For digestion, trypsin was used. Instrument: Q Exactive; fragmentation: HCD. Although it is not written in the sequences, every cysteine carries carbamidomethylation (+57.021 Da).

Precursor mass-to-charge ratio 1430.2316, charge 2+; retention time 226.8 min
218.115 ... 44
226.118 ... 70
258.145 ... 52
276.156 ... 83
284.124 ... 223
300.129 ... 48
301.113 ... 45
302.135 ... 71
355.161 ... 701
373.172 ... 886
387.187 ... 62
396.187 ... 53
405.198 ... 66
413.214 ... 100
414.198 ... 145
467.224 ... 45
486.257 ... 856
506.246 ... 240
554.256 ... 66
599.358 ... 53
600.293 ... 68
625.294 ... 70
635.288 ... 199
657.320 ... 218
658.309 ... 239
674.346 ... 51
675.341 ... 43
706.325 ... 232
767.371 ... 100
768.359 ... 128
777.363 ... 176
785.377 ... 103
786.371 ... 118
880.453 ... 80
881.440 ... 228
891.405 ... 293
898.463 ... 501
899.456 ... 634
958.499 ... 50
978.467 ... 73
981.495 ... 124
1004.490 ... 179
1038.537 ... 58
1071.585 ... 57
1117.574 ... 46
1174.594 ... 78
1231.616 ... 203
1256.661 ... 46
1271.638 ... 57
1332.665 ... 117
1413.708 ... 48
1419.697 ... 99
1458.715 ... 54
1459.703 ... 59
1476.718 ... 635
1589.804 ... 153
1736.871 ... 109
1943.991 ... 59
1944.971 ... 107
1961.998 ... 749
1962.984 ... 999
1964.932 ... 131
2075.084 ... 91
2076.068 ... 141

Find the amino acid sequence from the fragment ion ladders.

The neutral mass of the precursor (m/z 1430.2316, 2+) is 2858.449 Da.

y series read C-terminus first; origin at water plus a proton (19.018):
y2 276.156: +257.138 = possibly E + K, or R + T
y3 405.198: +129.042 = E
y4 506.246: +101.048 = T
y5 635.288: +129.042 = E
y6 706.325: +71.037 = A
y7 777.363: +71.038 = A
y8 891.405: +114.042 = N
y9 1004.490: +113.085 = L/I
y10 1117.574: +113.084 = L/I
y11 1174.594: +57.020 = G
y12 1231.616: +57.022 = G
y13 1332.665: +101.049 = T
y14 1419.697: +87.032 = S
y15 1476.718: +57.021 = G
y16 1589.804: +113.086 = L/I
y17 1736.871: +147.067 = F
y19 1961.998: +225.127 = possibly P + Q
The whole peptide (MH+) lies 897.46 above the last y ion, matching a gap (residues unknown)

The b ions, taken from the N-terminus, build up from a proton (1.007):
b ion 302.135: +301.128 = a gap (residues unknown)
b ion 373.172: +71.037 = A
b ion 486.257: +113.085 = L/I
b ion 600.293: +114.036 = N
b ion 657.320: +57.027 = G
b ion 785.377: +128.057 = Q
b ion 898.463: +113.086 = L/I

These steps get as far as [301.128 Da]ALNGQL[225.127 Da]FLGSTGGLLNAAETE[257.138 Da], leaving the gaps open. I and L are not distinguished.

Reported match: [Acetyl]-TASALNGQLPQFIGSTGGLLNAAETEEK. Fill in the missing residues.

[Acetyl]-TAS weighs 301.127, for the gap of 301.128.
PQ weighs 225.111, for the gap of 225.127.
EK weighs 257.138, for the gap of 257.138.
Calculated mass 2858.430 Da; observed 2858.449 Da.

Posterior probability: 99%
Explained peaks: 226.118 is int(PQ), 258.145 is y2-H2O, 276.156 is y2, 284.124 is b3-H2O, 300.129 is int(NGQ), 302.135 is b3, 355.161 is b4-H2O, 373.172 is b4, 387.187 is y3-H2O, 405.198 is y3, 413.214 is int(LNGQ), 486.257 is b5, 506.246 is y4, 600.293 is b6, 635.288 is y5, 657.320 is b7, 706.325 is y6, 767.371 is b8-H2O, 768.359 is b8-NH3, 777.363 is y7, 785.377 is b8, 880.453 is b9-H2O, 881.440 is b9-NH3, 891.405 is y8, 898.463 is b9, 981.495 is y19 2+, 1004.490 is y9, 1117.574 is y10, 1174.594 is y11, 1231.616 is y12, 1332.665 is y13, 1419.697 is y14, 1458.715 is y15-H2O, 1459.703 is y15-NH3, 1476.718 is y15, 1589.804 is y16, 1736.871 is y17, 1944.971 is y19-NH3, 1961.998 is y19